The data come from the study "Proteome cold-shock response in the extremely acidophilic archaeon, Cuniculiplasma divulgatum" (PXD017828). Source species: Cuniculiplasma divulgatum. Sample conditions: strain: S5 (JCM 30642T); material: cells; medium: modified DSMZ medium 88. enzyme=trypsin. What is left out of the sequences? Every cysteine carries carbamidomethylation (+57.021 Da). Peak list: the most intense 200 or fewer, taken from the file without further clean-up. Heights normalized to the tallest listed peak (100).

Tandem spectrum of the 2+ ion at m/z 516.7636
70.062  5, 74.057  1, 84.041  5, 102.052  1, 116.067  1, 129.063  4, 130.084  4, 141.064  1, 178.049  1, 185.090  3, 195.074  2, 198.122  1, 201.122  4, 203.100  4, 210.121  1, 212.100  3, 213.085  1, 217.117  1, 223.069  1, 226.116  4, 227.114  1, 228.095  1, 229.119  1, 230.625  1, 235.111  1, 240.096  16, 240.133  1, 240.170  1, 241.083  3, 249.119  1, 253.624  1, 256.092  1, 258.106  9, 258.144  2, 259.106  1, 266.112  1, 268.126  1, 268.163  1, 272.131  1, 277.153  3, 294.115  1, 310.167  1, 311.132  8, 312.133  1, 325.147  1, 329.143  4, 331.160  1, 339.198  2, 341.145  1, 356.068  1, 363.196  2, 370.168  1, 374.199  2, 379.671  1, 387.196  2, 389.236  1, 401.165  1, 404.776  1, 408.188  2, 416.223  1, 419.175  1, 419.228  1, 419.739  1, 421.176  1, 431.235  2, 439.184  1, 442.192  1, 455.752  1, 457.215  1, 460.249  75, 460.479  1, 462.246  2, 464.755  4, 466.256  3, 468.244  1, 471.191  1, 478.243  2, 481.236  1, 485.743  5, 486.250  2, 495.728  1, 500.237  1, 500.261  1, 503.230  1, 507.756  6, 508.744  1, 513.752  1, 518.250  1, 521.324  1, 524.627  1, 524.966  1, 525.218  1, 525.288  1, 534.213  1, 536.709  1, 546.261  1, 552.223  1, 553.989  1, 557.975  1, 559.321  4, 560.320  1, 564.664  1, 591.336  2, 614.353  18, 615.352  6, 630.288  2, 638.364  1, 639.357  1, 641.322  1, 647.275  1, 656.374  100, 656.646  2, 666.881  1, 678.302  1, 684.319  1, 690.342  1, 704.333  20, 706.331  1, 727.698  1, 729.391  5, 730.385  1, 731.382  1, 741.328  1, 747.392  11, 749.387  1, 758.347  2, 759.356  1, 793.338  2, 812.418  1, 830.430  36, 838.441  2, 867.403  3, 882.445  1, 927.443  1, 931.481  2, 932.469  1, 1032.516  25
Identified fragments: {"389.236": "y3 +IEK", "614.353": "y5 +PQ", "729.391": "y6 +D", "830.430": "y7 +T", "931.481": "y8 +T", "203.100": "b2 +TT", "419.175": "b4 +TD", "130.084": "y1-17", "258.144": "y2-18", "812.418": "y7-18", "185.090": "b2-18", "401.165": "b4-18", "507.756": "precursor-18^2", "615.352": "y5+i"}
Peptide candidates:
- TTTDPQIEK (99%)
PTMs: none
Calculated mass: 1031.5135 Da
Error: -0.8 ppm
Explained intensity: 18%
Backbone bonds with an ion: 5 of 8
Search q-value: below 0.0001
Stretches of unproven order: P5-Q6, I7-K9